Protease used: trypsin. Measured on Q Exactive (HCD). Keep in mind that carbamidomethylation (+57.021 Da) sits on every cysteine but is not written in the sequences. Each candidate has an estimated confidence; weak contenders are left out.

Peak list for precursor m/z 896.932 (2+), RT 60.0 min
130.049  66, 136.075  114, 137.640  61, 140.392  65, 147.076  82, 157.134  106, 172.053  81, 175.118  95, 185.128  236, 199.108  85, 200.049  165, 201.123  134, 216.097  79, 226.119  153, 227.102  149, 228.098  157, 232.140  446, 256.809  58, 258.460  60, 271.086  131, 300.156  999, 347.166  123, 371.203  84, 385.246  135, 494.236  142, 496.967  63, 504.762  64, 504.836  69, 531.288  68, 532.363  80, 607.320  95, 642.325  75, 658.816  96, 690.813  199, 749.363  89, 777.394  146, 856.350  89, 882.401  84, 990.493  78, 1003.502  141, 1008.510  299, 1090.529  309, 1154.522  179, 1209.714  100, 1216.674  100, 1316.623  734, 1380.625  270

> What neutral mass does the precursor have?
The m/z less the proton mass (1.00728), all multiplied by 2, is 1791.849 Da.

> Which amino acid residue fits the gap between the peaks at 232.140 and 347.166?
The interval measures 115.026 and matches aspartate (D), residue mass 115.027.

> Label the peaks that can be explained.
m/z 157.13: a2
m/z 175.12: y1
m/z 185.13: b2
m/z 199.11: internal PE-CO
m/z 227.10: internal PE
m/z 232.14: y2
m/z 300.16: b3
m/z 347.17: y3
m/z 494.24: y4
m/z 607.32: y5
m/z 658.82: y12-CH4SO²⁺
m/z 690.81: y12²⁺
m/z 1003.50: y9-CH4SO
m/z 1090.53: y10-CH4SO
m/z 1154.52: y10
m/z 1316.62: y12-CH4SO
m/z 1380.63: y12

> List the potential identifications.
LADLPESGQM[Oxidation]QLFDGR
Confidence in the match: high
Not ruled out: none close

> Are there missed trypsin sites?
Missed cleavages: none.

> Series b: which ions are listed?
b2 and b3.

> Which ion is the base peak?
m/z 300.156 is due to b3, that is, the first 3 residues (LAD), charge 1+.